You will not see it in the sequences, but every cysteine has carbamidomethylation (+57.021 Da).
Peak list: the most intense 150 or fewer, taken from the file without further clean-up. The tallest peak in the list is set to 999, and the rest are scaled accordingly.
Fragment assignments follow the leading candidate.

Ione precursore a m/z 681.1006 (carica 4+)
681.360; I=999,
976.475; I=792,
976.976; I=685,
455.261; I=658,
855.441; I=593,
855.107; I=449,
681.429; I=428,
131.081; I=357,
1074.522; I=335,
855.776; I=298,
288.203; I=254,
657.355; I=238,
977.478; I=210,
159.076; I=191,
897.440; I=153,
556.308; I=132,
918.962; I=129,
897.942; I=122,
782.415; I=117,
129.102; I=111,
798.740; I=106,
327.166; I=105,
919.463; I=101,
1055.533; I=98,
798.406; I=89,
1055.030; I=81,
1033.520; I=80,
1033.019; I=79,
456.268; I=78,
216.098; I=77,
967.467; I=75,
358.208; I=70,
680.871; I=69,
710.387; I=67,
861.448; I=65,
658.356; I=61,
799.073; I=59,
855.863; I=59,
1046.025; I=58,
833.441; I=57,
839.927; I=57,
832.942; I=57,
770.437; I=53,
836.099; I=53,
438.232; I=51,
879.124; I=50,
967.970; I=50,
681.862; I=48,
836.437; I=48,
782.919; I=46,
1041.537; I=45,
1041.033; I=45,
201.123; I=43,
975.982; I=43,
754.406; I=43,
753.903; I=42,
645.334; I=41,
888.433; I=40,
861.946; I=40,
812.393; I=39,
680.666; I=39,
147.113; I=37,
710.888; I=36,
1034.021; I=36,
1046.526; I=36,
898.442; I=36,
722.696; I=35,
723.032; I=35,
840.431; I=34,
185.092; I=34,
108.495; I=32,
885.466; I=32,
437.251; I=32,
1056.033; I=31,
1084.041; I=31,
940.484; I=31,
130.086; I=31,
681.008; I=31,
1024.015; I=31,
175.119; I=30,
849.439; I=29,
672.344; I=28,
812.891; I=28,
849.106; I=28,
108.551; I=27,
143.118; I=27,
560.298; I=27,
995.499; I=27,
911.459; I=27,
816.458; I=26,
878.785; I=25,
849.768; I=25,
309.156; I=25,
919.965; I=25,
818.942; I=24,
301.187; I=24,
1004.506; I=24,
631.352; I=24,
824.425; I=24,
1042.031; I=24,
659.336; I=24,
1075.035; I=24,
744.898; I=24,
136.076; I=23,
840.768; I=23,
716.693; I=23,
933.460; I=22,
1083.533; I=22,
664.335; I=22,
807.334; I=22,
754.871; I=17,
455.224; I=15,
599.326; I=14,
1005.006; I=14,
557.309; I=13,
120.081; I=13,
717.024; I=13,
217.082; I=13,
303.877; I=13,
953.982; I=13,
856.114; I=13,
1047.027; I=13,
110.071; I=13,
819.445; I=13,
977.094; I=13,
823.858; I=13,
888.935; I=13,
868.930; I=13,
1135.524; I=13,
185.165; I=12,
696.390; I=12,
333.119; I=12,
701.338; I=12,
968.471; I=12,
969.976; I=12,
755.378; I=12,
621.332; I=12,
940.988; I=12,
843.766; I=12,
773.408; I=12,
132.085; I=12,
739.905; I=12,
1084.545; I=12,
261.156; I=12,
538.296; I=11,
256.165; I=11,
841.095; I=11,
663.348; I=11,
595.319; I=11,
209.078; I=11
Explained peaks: 129.102 = y1-H2O+ | 130.086 = y1-NH3+ | 131.081 = y2++ | 147.113 = y1+ | 159.076 = b2+ | 216.098 = b3+ | 261.156 = y2+ | 309.156 = internal-PPN | 358.208 = y3+ | 437.251 = y4-H2O+ | 438.232 = y4-NH3+ | 455.261 = y4+ | 456.268 = y4+ M+1 | 538.296 = y5-H2O+ | 556.308 = y5+ | 557.309 = y5+ M+1 | 657.355 = y6+ | 658.356 = y6+ M+1 | 710.387 = b14++ | 710.888 = b14++ M+1 | 722.696 = b22+++ | 723.032 = b22+++ M+1 | 744.898 = b15-H2O++ | 753.903 = b15++ | 754.406 = b15++ M+1 | 770.437 = y7+ | 773.408 = b16-H2O++ | 782.415 = b8+ | 798.406 = y23+++ | 798.740 = y23+++ M+1 | 799.073 = y23+++ M+2 | 824.425 = b17-NH3++ | 832.942 = b17++ | 833.441 = b17++ M+1 | 836.099 = y24+++ | 836.437 = y24+++ M+1 | 855.107 = y25+++ | 855.441 = y25+++ M+1 | 855.776 = y25+++ M+2 | 856.114 = y25+++ M+3 | 861.448 = b18++ | 861.946 = b18++ M+1 | 878.785 = y26+++ | 879.124 = y26+++ M+1 | 885.466 = y8+ | 911.459 = b9+ | 918.962 = b19++ | 919.463 = b19++ M+1 | 919.965 = b19++ M+2 | 967.467 = b20-H2O++ | 967.970 = b20-H2O++ M+1 | 968.471 = b20-H2O++ M+2 | 976.475 = b20++ | 976.976 = b20++ M+1 | 977.478 = b20++ M+2 | 1024.015 = b21-H2O++ | 1033.019 = b21++ | 1033.520 = b21++ M+1 | 1034.021 = b21++ M+2 | 1083.533 = b22++ | 1084.041 = b22++ M+1 | 1084.545 = b22++ M+2
Plausible peptides:
#1 SAGIARPEEGRPVVSGTGN(+0.98)DITTPPNK [near certain]
PTMs: deamidation on N19
Elemental formula: C114H189N35O42
Cleavages seen: 18 of 26
Observed mass: 2720.373 Da
Order not fixed by the main ion series: A5-E8, G10-V14, G16-T17

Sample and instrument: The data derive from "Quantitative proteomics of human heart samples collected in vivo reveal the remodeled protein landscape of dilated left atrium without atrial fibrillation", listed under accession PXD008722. The sample under study is from Homo sapiens. Sample conditions: material: right atrium biopsy; clinical group: mitral valve regurgitation; fraction: 12. Digestion of the proteins employed trypsin. Instrument used: Q Exactive. Fragmentation used: HCD.